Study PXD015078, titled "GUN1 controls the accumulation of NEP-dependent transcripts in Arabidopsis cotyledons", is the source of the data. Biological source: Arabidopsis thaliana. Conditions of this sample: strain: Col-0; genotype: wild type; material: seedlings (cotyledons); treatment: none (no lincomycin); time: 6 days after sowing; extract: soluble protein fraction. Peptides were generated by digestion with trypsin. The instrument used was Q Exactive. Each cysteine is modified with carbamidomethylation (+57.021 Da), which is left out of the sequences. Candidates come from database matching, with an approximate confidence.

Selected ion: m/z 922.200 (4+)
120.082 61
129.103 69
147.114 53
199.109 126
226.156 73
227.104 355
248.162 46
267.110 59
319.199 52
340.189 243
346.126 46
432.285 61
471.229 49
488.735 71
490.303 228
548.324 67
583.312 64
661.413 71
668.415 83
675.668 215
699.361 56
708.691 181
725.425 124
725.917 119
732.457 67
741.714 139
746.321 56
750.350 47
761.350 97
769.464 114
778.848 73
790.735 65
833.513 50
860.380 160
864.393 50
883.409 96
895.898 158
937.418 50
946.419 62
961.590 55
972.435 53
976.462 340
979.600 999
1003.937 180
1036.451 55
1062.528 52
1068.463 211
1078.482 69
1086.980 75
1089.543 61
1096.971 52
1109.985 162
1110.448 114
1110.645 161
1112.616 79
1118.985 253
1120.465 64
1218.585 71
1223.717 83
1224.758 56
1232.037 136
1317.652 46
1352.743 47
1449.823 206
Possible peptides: {"KPEEVGAGDQGHM(+15.99)FGYATDETPELMPLTHVLATK": 0.65, "KPEDIGAGDQGHM(+15.99)FGYATDETPELMPLTHVLATK": 0.10}
Observed mass: 3684.771 Da
Peak annotations (best match): 120.082 = immonium F; 129.103 = y1-H2O; 147.114 = y1; 199.109 = int TP; 226.156 = b2; 227.104 = int PE; 248.162 = y2; 319.199 = y3; 340.189 = int PEL; 346.126 = int TDE; 432.285 = y4; 471.229 = int PELM; 490.303 = y9++; 548.324 = int PLTHV; 583.312 = b5; 668.415 = y6; 746.321 = b21+++; 769.464 = y7; 778.848 = b15++; 860.380 = b16++; 895.898 = b17++; 937.418 = b18-H2O++; 946.419 = b18++; 961.590 = y9-H2O; 979.600 = y9; 1003.937 = b19++; 1068.463 = b20++; 1109.985 = b21-H2O++; 1110.645 = y10; 1118.985 = b21++; 1223.717 = y11; 1232.037 = b23++; 1449.823 = y13